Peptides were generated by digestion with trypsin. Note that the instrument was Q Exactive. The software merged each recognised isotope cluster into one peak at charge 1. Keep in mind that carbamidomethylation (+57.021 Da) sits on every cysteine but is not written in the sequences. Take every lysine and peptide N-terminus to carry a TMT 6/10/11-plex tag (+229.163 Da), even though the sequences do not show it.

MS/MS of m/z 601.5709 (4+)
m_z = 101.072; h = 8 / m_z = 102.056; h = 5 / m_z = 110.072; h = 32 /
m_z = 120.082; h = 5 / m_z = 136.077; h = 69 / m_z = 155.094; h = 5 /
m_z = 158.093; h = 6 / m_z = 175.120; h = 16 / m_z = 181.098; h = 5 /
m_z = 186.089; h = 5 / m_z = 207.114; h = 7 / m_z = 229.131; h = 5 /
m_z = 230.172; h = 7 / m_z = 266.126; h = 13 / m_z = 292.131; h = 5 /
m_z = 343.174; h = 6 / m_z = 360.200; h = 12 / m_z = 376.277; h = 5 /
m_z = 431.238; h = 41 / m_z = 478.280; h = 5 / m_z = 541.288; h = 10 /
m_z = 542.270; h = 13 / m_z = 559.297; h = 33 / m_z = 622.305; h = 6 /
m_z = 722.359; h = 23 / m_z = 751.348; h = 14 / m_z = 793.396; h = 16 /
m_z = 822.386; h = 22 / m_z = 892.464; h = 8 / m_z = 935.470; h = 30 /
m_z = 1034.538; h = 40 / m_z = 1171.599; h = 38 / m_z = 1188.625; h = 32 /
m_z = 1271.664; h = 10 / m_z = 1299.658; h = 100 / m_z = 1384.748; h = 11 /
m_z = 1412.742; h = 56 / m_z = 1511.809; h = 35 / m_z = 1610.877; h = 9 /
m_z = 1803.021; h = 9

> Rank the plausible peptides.
- DYNEALVHQIVVAYQANAR	high

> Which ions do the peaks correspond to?
* 1299.66 = b9
* 136.08 = imm(Y)
* 1412.74 = b10
* 431.24 = y4
* 1034.54 = b7
* 1171.60 = b8
* 1511.81 = b11
* 559.30 = y5
* 110.07 = imm(H)
* 935.47 = b6
* 722.36 = y6
* 822.39 = b5
* 793.40 = y7
* 175.12 = y1
* 751.35 = b4
* 542.27 = y5-NH3
* 266.13 = internal HQ
* 360.20 = y3
* 1384.75 = a10
* 1271.66 = a9
* 1610.88 = b12
* 101.07 = imm(Q)
* 892.46 = y8
* 230.17 = cleaved tag
* 622.31 = b3
* 158.09 = y1-NH3
* 343.17 = y3-NH3
* 478.28 = internal LVHQ
* 292.13 = internal YQ
* 102.06 = imm(E)
* 186.09 = internal AN
* 229.13 = y2-NH3

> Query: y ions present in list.
y1, y3, y4, y5, y6, y7 and y8.

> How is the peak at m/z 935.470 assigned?
That peak, m/z 935.470, is b6: the first 6 residues (DYNEAL), charge 1+.

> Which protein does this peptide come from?
Large ribosomal subunit protein uL4 (rplD, Q0K620), residues 26 to 44.

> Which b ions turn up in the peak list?
b3, b4, b5, b6, b7, b8, b9, b10, b11 and b12.